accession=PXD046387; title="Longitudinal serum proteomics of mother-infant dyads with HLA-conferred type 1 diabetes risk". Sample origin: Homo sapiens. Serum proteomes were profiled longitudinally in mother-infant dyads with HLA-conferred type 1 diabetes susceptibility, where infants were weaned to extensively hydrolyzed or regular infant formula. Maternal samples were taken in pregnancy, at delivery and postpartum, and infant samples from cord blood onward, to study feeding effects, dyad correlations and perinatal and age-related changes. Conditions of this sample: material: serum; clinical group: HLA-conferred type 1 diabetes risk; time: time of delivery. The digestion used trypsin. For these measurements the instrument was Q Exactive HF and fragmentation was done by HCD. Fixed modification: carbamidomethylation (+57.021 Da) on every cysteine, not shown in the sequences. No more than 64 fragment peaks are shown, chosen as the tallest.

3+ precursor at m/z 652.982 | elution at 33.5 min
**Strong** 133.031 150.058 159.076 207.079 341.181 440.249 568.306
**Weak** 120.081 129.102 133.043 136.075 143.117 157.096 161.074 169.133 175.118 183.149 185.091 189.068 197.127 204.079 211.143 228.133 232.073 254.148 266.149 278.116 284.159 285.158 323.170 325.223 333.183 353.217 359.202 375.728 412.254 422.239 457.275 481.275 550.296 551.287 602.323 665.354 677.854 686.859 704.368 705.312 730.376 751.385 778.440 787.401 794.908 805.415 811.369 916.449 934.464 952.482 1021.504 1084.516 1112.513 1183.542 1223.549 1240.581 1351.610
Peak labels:
150.058,y1+
207.079,y2+
278.116,y3+
185.091,b2+
284.159,b3+
341.181,b4+
440.249,b5+
568.306,b6+
665.354,b7+
778.440,b8+
686.859,b13++
189.068,y2-H2O+
266.149,b3-H2O+
323.170,b4-H2O+
422.239,b5-H2O+
550.296,b6-H2O+
677.854,b13-H2O++
751.385,b14-H2O++
157.096,a2+
412.254,a5+
169.133,int. PV-CO
183.149,int. PI-CO
197.127,int. PV
204.079,int. CA-CO
211.143,int. PI
228.133,int. VQ
232.073,int. CA
254.148,int. PVG
353.217,int. PVGV
481.275,int. PVGVQ
704.368,int. PILNEH
120.081,imm(F)
133.043,imm(C(cam))
Top hit: SPVGVQPILNEHTFCAGM
Match confidence: very high
Alternative assignments: -
Modifications: only the fixed ones; Calculated monoisotopic mass: 1955.9234 Da; Backbone bonds with an ion: 11 of 17; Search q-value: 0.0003; Protein's organism: Homo sapiens; Specificity: one end was not made by the enzyme; Residues the ladder does not order: S1-P2, L9-T13, F14-C15